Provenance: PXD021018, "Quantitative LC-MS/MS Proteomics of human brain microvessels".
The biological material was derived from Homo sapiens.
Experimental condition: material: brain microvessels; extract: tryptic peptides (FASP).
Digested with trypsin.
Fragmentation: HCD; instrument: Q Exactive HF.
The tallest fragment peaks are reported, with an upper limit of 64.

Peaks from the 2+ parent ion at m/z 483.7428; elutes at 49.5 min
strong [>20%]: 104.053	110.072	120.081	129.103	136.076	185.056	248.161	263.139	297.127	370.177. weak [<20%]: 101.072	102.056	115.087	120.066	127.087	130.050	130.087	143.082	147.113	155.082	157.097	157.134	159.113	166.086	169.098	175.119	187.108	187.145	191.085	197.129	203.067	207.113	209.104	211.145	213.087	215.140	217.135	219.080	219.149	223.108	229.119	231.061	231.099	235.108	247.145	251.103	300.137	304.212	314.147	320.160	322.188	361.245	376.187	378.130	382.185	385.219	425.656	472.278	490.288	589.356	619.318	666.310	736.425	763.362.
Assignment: DDFVEITK
Estimated confidence: 99%
Precursor mass error: +0.5 ppm | Matched intensity: 32% | Protein: Wolframin (WFS1, O76024) | Position in protein: 245-252 | Organism: Homo sapiens
Assignments:
ion	m/z
y1+ +K	147.113
y2+ +T	248.161
y3+ +I	361.245
y4+ +E	490.288
y5+ +V	589.356
y6+ +F	736.425
b2+ +DD	231.061
b3+ +F	378.130
y1-H2O+	129.103
y1-NH3+	130.087
y4-H2O+	472.278
a2+	203.067
internal FVE	376.187
Imm-E	102.056
Imm-F	120.081